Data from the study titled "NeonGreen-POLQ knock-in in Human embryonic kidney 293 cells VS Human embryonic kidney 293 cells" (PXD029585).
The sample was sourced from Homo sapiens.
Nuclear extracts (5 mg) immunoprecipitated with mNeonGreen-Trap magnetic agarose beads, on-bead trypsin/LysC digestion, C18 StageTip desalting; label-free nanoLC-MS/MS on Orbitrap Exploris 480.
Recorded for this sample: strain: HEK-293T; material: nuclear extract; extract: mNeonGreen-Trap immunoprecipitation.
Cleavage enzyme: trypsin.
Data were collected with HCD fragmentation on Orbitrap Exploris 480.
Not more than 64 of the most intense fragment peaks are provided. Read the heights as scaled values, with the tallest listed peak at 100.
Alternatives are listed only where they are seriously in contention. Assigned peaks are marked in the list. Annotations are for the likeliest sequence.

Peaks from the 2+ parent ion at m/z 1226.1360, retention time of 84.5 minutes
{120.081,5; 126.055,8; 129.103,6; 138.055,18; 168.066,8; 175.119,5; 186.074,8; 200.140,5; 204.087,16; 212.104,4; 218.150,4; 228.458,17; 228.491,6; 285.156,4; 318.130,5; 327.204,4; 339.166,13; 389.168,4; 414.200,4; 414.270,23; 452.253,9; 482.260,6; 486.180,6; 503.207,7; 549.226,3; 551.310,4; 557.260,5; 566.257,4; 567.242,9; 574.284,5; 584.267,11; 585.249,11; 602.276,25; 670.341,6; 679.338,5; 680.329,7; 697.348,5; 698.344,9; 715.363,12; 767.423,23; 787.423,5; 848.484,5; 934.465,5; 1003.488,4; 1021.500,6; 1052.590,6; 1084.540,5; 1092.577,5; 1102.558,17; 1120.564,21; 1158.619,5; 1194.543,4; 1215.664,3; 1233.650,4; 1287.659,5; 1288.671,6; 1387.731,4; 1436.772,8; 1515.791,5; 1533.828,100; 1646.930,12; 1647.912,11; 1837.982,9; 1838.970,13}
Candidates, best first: not identified